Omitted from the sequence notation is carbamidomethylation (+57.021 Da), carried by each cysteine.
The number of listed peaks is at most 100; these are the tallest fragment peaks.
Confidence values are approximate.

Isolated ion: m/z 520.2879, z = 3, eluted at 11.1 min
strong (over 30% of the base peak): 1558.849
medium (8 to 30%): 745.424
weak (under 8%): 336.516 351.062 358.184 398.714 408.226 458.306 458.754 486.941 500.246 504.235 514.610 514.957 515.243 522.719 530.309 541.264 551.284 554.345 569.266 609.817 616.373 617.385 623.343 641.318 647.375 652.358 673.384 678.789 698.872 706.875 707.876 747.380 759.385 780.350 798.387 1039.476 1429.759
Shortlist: {"KQGADSKVEGTGLLR": "very likely"}
Mods: none; Molecular formula: C65H115N21O23; Calculated monoisotopic mass: 1557.8475 Da; Precursor error: -3.6 ppm; Protein: Clustered mitochondria protein isoform X1 (LOC107807246, A0AC58TCN3); Observed mass: 1557.842 Da
Peak identities:
m/z 458.31: y4
m/z 616.37: y6
m/z 745.42: y7
m/z 530.31: y10^2
m/z 623.34: y12^2
m/z 500.25: b5
m/z 358.18: b7^2
m/z 551.28: b11^2
m/z 706.88: y14-H2O^2
m/z 569.27: b6-H2O
m/z 398.71: b8-H2O^2
m/z 514.61: parent-NH3^3
m/z 1558.85: parent

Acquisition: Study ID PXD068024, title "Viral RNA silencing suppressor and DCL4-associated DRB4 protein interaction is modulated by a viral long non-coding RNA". Derived from Nicotiana benthamiana. The sample: material: leaf; treatment: TurboID-EYFP-p14 (bait); extract: streptavidin enrichment of biotinylated proteins; dose: 200 µM biotin; time: 40 h post-infiltration plus 6 h biotin; method: timsTOF Pro 2, DDA. enzyme=trypsin.